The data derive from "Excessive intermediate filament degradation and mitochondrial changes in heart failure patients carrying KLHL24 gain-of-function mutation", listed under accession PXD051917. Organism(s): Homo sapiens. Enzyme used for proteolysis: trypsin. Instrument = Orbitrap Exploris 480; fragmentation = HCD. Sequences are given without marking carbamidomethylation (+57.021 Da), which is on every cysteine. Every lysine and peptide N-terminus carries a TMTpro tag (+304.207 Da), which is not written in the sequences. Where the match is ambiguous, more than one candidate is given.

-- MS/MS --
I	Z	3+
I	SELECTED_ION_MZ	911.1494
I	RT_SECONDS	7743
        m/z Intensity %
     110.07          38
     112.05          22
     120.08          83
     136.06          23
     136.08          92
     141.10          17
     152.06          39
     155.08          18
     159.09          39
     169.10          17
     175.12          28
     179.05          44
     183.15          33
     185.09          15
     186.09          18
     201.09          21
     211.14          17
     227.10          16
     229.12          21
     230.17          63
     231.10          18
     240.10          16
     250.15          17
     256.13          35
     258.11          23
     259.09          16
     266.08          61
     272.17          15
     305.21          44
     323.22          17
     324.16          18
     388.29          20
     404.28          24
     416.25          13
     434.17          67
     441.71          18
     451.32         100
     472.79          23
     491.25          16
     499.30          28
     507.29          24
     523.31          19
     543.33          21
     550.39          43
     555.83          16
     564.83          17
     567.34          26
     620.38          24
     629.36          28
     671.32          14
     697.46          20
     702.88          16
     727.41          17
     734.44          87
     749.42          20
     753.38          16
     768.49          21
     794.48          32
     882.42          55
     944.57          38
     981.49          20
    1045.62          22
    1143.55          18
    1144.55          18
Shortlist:
* SLTQPITTEEVVIAATEPIPASC (confidence 0.90)
Theoretical neutral mass: 2730.4322 Da
Precursor error: -2.1 ppm
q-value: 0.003
Protein's organism: Homo sapiens
Residues the ladder does not order: S1-Q4, P5-I6, T8-I19, P20-A21
Fragment matches: y1 (179.05), y2 (266.08), whole tag (305.21), y4 (434.17), b4 (734.44), b6 (944.57), b7 (1045.62)